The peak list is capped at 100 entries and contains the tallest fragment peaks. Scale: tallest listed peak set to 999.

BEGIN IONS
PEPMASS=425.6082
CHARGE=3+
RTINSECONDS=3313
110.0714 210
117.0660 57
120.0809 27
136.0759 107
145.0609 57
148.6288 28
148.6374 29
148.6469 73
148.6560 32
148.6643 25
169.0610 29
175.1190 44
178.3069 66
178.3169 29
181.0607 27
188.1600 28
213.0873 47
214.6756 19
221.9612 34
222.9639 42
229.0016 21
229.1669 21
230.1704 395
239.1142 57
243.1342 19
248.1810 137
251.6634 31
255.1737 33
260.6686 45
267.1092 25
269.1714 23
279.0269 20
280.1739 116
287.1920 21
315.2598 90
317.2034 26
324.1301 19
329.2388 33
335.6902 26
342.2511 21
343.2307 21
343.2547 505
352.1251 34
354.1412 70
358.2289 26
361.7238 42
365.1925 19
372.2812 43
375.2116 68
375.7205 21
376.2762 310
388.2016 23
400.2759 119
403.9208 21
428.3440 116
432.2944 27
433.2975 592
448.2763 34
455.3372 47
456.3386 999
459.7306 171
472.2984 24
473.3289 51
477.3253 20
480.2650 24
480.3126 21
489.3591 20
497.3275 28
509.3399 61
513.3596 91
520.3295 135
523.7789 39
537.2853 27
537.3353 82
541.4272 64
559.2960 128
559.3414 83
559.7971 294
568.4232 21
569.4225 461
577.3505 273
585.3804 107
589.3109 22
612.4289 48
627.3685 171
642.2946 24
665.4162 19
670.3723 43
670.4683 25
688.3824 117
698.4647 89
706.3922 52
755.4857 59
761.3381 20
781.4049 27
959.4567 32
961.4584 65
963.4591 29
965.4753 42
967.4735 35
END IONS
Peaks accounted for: 376.2762 y1, 433.2975 y2, 520.3295 y3, 260.6686 y3++, 577.3505 y4, 706.3922 y5, 343.2547 b1, 456.3386 b2, 569.4225 b3, 698.4647 b4, 755.4857 b5, 251.6634 y3-H2O++, 559.3414 y4-H2O, 280.1739 y4-H2O++, 688.3824 y5-H2O, 315.2598 a1, 428.3440 a2, 541.4272 a3, 670.4683 a4, 117.0660 internal-GS-CO, 145.0609 internal-GS, 243.1342 internal-IE, 230.1704 tag ion
Putative peptide: (+229.16)-LIIEGSGK(+229.16)
Conf.: 0.99
Lower-ranked matches: none
Modified residues: a TMT 6/10/11-plex tag on the N-terminus and a TMT 6/10/11-plex tag on K8 | Formula: C52[13C]8H105N11[15N]2O16 | Mass error: +1.3 ppm | Explained intensity: 55% | Bond coverage: 7 of 7 | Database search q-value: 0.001 | Measured neutral mass: 1273.803 Da | Order taken from the database: none

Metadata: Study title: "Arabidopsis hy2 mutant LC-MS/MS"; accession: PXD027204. Sample from Arabidopsis thaliana. Sample conditions: strain: Col-4; material: seedlings; genotype: wild type; medium: half-strength Murashige and Skoog, 1% sucrose, agar; fraction: 5. Digestion protease: trypsin. The fragmentation method was HCD, and the measurements were made on Orbitrap Fusion Lumos.